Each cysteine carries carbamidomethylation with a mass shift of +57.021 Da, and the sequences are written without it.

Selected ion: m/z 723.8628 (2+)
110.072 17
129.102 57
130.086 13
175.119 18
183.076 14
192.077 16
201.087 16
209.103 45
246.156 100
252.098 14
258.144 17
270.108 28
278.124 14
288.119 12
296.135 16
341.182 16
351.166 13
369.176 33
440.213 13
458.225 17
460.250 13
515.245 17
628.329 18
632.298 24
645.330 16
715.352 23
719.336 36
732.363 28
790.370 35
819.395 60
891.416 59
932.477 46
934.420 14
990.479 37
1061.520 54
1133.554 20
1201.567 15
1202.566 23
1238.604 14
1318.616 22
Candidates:
#1 KGEAELSSGVQDAR - firm
Modified residues: none | Elemental formula: C58H99N19O24 | Theoretical neutral mass: 1445.7110 Da | Mass error: +0.0 ppm | Intensity explained: 45% | Backbone bonds with an ion: 8 of 13 | Order taken from the database: G2-A4, G9-D12
Explained peaks: y1 (175.119); internal EA-H2O (183.076); internal EA (201.087); y2 (246.156); b4-NH3 (369.176); y9-NH3++ (458.225); b5 (515.245); b6 (628.329); y6 (645.330); y7 (732.363); y8 (819.395); y9 (932.477); y10 (1061.520); b12 (1201.567); y13 (1318.616)

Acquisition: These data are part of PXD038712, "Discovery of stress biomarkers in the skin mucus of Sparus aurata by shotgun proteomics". Sampled organism(s): Sparus aurata. Recorded for this sample: material: skin mucus; treatment: hypoxia. The digesting enzyme was trypsin. Instrument used: Q Exactive.